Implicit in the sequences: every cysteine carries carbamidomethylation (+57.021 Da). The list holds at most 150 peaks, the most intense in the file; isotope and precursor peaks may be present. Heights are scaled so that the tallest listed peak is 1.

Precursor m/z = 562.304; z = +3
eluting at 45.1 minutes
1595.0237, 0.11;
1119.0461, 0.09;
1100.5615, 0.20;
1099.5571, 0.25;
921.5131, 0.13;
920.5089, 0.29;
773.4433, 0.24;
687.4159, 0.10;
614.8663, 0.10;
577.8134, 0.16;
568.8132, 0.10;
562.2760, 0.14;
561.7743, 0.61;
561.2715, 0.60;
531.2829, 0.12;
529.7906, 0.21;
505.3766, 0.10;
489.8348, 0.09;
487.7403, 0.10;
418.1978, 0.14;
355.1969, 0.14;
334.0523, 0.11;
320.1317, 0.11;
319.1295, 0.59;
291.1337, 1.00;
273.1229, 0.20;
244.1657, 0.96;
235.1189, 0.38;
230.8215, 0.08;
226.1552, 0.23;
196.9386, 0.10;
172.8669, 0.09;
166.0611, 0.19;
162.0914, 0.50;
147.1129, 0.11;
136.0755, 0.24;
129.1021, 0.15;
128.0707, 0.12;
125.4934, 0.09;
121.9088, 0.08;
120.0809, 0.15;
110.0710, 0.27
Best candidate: (+26.02)-EYVLPHFSISIEPK
Match confidence: 0.90
Calculated mass: 1683.8872 Da
Matched intensity: 58%
Order not fixed by the main ion series: E1-Y2, P5-H6, S8-E12
Marked peaks:
  147.1129 y1
  244.1657 y2
  773.4433 y7
  920.5089 y8
  577.8134 y10 2+
  319.1295 b2
  418.1978 b3
  531.2829 b4
  129.1021 y1-H2O
  226.1552 y2-H2O
  355.1969 y3-H2O
  568.8132 y10-H2O 2+
  128.0707 a1
  291.1337 a2
  235.1189 int. PH
  110.0710 immonium H
  120.0809 immonium F
  136.0755 immonium Y
  320.1317 b2 isotope
  921.5131 y8 isotope

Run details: The digest was prepared with trypsin. MS used: Q Exactive.